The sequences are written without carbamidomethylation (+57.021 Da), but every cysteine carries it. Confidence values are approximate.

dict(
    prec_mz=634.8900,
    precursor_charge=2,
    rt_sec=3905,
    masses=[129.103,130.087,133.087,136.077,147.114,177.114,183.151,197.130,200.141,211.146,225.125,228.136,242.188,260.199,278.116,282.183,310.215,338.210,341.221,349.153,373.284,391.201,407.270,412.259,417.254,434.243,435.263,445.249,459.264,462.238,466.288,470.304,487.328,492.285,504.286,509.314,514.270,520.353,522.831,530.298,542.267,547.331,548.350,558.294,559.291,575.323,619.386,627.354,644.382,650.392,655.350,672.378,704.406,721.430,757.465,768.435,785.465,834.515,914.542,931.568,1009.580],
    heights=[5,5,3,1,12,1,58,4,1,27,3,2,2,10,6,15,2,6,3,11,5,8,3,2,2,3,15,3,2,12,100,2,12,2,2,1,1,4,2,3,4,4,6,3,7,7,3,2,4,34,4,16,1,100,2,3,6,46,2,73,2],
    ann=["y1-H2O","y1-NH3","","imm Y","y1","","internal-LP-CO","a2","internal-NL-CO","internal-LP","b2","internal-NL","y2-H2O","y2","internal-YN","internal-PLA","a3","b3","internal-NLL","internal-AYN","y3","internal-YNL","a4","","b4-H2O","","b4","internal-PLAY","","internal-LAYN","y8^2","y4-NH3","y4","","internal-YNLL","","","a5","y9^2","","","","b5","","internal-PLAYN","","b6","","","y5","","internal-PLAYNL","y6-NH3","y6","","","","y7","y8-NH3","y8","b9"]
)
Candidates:
* [Gln->pyro-Glu]-QLLPLAYNLLK 99%
PTMs: cyclisation to pyroglutamate on the N-terminus
Elemental formula: C62H101N13O15
Precursor mass error: +9.0 ppm
Intensity explained: 91%
Cleavages seen: 9 of 10
Measured neutral mass: 1267.765 Da

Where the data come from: The sample was sourced from Homo sapiens. Fragmentation type: HCD.